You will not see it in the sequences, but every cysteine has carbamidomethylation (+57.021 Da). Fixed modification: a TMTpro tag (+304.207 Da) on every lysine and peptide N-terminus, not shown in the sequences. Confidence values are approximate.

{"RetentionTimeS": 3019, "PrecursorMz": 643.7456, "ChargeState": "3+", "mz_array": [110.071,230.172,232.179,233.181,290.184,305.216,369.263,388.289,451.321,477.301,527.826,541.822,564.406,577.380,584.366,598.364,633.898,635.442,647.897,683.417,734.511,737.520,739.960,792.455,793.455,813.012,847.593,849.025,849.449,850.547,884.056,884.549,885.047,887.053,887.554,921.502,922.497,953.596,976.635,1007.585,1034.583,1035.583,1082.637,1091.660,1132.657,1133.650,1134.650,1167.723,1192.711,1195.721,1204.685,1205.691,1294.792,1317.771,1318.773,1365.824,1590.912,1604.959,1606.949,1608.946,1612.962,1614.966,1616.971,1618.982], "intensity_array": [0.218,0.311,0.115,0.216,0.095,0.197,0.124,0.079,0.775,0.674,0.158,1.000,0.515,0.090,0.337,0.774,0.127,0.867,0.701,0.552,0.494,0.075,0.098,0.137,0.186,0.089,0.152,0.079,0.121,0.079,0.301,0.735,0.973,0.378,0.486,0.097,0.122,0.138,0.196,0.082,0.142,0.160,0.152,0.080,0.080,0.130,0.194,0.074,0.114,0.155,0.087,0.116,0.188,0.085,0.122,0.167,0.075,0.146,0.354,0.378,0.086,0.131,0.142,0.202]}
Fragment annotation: y1 +K at 451.321 | y2 +L at 564.406 | y3 +A at 635.442 | y4 +V at 734.511 | y5 +I at 847.593 | y6 +E at 976.635 | y7 +D at 1091.660 | y8 +T at 1192.711 | b1 +K at 737.520 | b1++ at 369.263 | b3 +TD at 953.596 | b3++ at 477.301 | b4 +E at 1082.637 | b4++ at 541.822 | b5 +I at 1195.721 | b5++ at 598.364 | b6 +V at 1294.792 | b6++ at 647.897 | b7 +A at 1365.824 | b7++ at 683.417 | b8++ +L at 739.960 | a5 at 1167.723 | whole tag at 305.216
Match: KTDEIVALK [very strong]
Elemental formula: C69[13C]21H156N14[15N]6O24; Calculated mass: 1928.2128 Da; Error: +1.1 ppm; Observed mass: 1928.215 Da

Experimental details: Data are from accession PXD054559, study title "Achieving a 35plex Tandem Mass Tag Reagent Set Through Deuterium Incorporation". The origin of the sample is Homo sapiens. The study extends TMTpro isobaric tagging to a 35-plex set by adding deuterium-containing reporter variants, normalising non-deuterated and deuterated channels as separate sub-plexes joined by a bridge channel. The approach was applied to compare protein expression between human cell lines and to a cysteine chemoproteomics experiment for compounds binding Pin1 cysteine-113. The sample: material: cells. Digestion was done with trypsin. The experiment used HCD for fragmentation.